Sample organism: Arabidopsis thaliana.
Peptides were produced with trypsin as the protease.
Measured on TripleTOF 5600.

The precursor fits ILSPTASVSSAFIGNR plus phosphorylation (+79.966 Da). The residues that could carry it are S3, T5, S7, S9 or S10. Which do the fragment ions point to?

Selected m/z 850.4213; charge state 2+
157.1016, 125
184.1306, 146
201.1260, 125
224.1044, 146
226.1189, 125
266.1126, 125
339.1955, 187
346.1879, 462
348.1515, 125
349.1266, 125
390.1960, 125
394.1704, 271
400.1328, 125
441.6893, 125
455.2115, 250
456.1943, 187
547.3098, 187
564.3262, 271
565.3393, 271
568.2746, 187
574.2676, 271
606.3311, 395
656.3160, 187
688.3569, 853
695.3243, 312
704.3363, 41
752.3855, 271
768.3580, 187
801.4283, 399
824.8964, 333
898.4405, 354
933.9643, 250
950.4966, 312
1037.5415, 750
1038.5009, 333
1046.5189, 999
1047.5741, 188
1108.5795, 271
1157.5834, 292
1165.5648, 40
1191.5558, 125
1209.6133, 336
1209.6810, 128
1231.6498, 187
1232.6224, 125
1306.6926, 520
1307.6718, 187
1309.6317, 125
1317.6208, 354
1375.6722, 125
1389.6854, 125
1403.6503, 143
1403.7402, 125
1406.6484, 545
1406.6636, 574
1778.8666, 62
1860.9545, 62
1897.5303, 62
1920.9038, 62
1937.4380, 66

With the modification at S3, the peptide reads ILS[+79.9663]PTASVSSAFIGNR. The assignment to S3 agrees with b3 at 394.1704, y12 at 1209.6133 and y13 at 1306.6926, while the assignment to T5 does not. Putting the modification on S3 matches y10 at 1037.5415, y12 at 1209.6133 and y13 at 1306.6926; putting it on S7 does not. On the basis of y10 at 1037.5415, y12 at 1209.6133 and y13 at 1306.6926, the site that fits is S3, not S9.

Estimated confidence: very high, 99%
Fragment assignments:
ion	m/z
y3	346.1879
b3	394.1704
b6-H3PO4	565.3393
b5-H2O	574.2676
y5	606.3311
y14-H3PO4 2+	688.3569
precursor-H3PO4 2+	801.4283
y9	950.4966
y10	1037.5415
y11	1108.5795
y12	1209.6133
y13	1306.6926
y14-H3PO4	1375.6722